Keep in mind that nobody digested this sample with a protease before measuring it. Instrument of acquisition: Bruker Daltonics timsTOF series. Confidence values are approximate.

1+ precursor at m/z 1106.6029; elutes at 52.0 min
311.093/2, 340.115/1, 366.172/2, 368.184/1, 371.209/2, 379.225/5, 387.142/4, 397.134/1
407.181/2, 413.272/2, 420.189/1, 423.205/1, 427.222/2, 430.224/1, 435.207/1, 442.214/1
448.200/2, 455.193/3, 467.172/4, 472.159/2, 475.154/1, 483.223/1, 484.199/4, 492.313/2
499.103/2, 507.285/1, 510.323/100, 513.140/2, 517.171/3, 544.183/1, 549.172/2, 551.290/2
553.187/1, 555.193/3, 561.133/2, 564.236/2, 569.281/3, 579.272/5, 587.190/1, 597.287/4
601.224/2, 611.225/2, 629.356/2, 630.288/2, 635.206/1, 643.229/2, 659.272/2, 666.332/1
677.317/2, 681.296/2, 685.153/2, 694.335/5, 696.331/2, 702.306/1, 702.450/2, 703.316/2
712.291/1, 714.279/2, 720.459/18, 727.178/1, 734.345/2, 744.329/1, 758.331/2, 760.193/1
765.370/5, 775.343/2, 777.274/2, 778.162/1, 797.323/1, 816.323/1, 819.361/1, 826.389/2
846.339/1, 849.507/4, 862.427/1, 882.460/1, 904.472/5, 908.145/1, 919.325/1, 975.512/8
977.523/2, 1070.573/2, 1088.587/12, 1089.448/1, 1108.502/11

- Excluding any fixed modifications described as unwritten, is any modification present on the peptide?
  No, none to report.

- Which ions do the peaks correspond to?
    413.272 y4
  510.323 y5 +P
  720.459 y7 +PL
  849.507 y8 +E
  387.142 b3 +QEE
  484.199 b4 +P
  597.287 b5 +L
  694.335 b6 +P
  904.472 b8 +PL
  975.512 b9 +A
  579.272 b5-H2O
  677.317 b6-NH3
  569.281 a5
  666.332 a6
  1088.587 precursor-H2O
  379.225 PPLA internal

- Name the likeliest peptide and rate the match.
  QEEPLPPLAL (confidence 0.99)

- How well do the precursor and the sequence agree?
  With a calculated m/z of 1106.6092, the error comes to -5.7 ppm.

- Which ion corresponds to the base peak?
  Ion y5 is the peak at m/z 510.323: the last 5 residues (PPLAL), charge 1+.